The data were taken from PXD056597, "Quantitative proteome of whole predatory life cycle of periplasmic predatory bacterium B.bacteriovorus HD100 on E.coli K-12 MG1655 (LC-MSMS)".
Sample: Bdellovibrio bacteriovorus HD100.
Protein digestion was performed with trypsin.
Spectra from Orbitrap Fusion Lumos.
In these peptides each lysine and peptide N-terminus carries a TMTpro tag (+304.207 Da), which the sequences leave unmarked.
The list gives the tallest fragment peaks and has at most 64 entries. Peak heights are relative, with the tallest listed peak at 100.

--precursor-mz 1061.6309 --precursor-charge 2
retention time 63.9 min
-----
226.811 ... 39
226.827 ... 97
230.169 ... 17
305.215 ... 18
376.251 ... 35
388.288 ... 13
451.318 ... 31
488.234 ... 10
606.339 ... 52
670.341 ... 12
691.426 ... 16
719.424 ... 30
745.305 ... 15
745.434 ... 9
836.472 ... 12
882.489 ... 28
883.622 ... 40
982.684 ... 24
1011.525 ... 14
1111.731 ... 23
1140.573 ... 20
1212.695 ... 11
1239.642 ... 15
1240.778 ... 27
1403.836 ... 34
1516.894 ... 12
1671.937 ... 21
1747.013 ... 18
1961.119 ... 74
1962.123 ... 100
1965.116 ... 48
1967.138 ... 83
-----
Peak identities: 451.318 -> y1; 883.622 -> y2; 982.684 -> y3; 1111.731 -> y4; 1240.778 -> y5; 1403.836 -> y6; 1747.013 -> y9; 376.251 -> b1; 606.339 -> b3; 719.424 -> b4; 882.489 -> b5; 1011.525 -> b6; 1140.573 -> b7; 1239.642 -> b8; 1671.937 -> b9; 836.472 -> b9++; 691.426 -> a4; 305.215 -> whole tag
Best match: ATEIYEEVKK - high
Elemental formula: C78[13C]21H163N15[15N]6O28
Calculated mass: 2121.2503 Da
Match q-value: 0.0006
From protein: peptidylprolyl isomerase (ppiD, Q6MRQ5)
Observed mass: 2121.247 Da